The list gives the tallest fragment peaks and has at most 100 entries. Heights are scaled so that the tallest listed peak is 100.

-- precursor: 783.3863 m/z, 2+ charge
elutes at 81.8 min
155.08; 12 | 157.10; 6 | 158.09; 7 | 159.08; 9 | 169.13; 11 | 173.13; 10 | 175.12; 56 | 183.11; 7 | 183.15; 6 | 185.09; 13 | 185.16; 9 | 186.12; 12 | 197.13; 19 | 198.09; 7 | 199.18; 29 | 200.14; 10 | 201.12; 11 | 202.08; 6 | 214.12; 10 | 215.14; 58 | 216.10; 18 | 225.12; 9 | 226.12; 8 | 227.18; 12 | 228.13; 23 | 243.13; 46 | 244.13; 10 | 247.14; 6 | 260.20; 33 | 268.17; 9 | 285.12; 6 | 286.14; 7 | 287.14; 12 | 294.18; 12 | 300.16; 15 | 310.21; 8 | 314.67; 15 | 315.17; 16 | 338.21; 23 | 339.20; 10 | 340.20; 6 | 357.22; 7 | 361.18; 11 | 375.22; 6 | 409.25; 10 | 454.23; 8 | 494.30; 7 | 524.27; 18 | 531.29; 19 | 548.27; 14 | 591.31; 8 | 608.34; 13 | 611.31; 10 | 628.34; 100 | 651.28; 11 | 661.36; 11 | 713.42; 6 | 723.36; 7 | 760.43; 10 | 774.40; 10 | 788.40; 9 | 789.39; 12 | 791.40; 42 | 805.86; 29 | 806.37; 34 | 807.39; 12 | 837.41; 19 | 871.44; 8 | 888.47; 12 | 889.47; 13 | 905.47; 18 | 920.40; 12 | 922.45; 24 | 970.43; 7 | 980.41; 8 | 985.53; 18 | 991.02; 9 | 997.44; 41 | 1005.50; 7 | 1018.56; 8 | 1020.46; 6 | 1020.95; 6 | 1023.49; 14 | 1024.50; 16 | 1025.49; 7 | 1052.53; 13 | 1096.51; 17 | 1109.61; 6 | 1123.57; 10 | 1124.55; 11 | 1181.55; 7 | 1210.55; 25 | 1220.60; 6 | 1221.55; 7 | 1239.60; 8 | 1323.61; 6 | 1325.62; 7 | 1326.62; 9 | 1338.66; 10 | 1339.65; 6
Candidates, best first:
#1 ELINVC(+57.02)NDNSLFK [0.99]
Modified residues: carbamidomethylation on C6 | Elemental formula: C67H108N18O23S | Calculated mass: 1564.7555 Da | Error: +1.6 ppm | Matched intensity: 21% | Neutral mass: 1564.758 Da | Residues the ladder does not order: E1-L2, S10-L11, F12-K13
Peaks accounted for:
- 294.18: y2 +FK
- 494.30: y4 +SL
- 608.34: y5 +N
- 723.36: y6 +D
- 837.41: y7 +N
- 997.44: y8 +C(+57.02)
- 1096.51: y9 +V
- 1210.55: y10 +N
- 1323.61: y11 +I
- 243.13: b2 +EL
- 591.31: y5-NH3
- 980.41: y8-NH3
- 225.12: b2-H2O
- 338.21: b3-H2O
- 215.14: a2

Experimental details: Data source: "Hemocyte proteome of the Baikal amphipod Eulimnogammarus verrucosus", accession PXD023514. The sample: organism: Eulimnogammarus verrucosus; material: hemocytes. Cleavage enzyme: trypsin. What were the spectra measured on? Q Exactive.